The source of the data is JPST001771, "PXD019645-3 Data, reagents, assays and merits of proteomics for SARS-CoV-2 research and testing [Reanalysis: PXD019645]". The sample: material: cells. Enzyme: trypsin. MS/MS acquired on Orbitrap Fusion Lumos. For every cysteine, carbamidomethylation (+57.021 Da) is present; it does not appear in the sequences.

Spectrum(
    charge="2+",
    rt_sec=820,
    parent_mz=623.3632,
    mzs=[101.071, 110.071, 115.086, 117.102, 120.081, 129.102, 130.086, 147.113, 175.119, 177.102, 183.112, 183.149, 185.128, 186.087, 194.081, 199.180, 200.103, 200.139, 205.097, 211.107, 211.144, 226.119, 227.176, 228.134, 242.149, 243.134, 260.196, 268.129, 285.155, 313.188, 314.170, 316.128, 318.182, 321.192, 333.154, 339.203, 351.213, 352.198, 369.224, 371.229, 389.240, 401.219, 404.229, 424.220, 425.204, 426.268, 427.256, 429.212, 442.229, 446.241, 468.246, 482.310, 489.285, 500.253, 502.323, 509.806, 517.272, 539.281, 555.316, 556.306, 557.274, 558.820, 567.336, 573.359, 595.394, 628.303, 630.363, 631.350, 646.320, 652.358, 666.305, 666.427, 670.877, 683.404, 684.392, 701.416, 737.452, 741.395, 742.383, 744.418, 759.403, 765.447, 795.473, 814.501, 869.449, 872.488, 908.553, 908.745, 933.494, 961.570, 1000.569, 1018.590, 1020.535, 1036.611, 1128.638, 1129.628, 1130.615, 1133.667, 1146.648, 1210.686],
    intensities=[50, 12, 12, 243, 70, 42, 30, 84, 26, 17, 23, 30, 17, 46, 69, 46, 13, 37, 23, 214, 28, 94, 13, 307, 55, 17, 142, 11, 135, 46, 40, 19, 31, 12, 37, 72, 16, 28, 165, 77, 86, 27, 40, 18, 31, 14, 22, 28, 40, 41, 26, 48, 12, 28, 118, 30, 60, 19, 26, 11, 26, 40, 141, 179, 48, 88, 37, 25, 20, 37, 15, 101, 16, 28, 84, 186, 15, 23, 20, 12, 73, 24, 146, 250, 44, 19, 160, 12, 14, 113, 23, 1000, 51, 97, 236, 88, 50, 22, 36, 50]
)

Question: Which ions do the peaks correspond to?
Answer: 101.07 [imm(Q)], 120.08 [imm(F)], 129.10 [y1-H2O], 130.09 [y1-NH3], 147.11 [y1], 177.10 [int(GF-CO)], 185.13 [int(AL)], 186.09 [int(QG)], 200.10 [int(QA)], 200.14 [a2], 205.10 [int(GF)], 211.11 [b2-NH3], 228.13 [b2], 242.15 [int(LQ)], 243.13 [int(LE)], 260.20 [y2], 268.13 [b3-NH3], 285.16 [b3], 313.19 [int(LQA)], 314.17 [int(ALE)], 318.18 [int(GFL)], 333.15 [int(QGF)], 351.21 [y6(2+)], 371.23 [y3-H2O], 389.24 [y3], 426.27 [int(LQAL)], 427.26 [int(ALEL)], 442.23 [int(QALE)], 446.24 [int(QGFL)], 502.32 [y4], 573.36 [y5], 683.40 [y6-H2O], 684.39 [y6-NH3], 701.42 [y6], 814.50 [y7], 961.57 [y8], 1018.59 [y9], 1128.64 [y10-H2O], 1129.63 [y10-NH3], 1146.65 [y10]

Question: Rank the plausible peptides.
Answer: VQGFLQALELK - 0.99

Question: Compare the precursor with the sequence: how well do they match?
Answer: The calculated m/z equals 623.3637; accordingly, the error equals -0.8 ppm.

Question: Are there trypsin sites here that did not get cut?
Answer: No site was missed.

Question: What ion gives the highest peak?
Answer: The m/z 1018.590 peak is y9, meaning the last 9 residues (GFLQALELK), charge 1+.

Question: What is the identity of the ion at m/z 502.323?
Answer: At m/z 502.323: y4, corresponding to the last 4 residues (LELK), charge 1+.